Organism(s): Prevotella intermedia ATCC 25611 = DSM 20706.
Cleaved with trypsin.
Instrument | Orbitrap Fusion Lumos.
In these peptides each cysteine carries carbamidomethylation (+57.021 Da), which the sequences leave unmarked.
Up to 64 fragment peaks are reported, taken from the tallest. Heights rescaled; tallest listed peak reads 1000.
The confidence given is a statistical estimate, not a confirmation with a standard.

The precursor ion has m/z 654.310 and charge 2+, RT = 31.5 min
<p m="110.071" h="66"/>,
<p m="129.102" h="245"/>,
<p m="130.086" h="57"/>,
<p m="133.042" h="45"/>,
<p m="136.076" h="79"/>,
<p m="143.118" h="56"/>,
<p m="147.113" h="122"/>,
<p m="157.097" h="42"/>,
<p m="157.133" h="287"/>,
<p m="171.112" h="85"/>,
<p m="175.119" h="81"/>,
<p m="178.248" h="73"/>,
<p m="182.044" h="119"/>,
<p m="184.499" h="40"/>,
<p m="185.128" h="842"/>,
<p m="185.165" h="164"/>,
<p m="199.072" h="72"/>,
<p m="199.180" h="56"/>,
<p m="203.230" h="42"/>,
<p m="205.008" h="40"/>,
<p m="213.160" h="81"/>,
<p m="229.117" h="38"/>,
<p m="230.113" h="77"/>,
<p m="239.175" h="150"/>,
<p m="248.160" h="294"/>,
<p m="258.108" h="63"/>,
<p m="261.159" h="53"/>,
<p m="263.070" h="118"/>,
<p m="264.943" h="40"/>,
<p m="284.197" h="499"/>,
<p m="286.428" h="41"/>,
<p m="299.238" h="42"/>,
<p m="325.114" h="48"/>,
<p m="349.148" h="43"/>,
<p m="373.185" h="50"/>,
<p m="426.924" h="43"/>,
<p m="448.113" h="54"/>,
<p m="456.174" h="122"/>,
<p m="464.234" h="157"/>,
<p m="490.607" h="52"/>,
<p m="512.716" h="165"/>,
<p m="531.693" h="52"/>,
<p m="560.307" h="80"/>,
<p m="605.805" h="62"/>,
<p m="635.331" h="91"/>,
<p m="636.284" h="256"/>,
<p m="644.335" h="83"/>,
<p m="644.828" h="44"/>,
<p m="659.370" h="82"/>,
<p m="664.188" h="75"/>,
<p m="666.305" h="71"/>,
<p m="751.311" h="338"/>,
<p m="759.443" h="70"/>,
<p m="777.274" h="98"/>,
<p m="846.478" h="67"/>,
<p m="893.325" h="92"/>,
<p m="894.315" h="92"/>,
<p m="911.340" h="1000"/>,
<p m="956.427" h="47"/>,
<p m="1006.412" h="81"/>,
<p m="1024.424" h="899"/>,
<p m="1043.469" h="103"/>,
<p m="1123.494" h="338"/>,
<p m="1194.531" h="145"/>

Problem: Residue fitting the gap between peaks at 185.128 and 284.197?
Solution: The two peaks differ by 99.069; this matches valine (V), residue mass 99.068.

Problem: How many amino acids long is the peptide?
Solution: The peptide has 12 residues.

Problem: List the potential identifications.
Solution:
* LAVLCDGDTDTK | high

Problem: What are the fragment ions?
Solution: 129.102 y(1)-18, 130.086 y(1)-17, 133.042 Imm-C(cam), 143.118 internal AV-28, 147.113 y(1), 157.133 a(2), 171.112 internal AV, 185.128 b(2), 185.165 internal VL-28, 213.160 internal VL, 248.160 y(2), 284.197 b(3), 448.113 internal CDGD, 456.174 y(8)^2, 464.234 y(4), 512.716 y(9)^2, 636.284 y(6), 751.311 y(7), 893.325 y(8)-18, 894.315 y(8)-17, 911.340 y(8), 1006.412 y(9)-18, 1024.424 y(9), 1123.494 y(10), 1194.531 y(11)

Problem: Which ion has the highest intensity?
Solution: You are looking at y(8) at m/z 911.340, which corresponds to the last 8 residues (CDGDTDTK), charge 1+.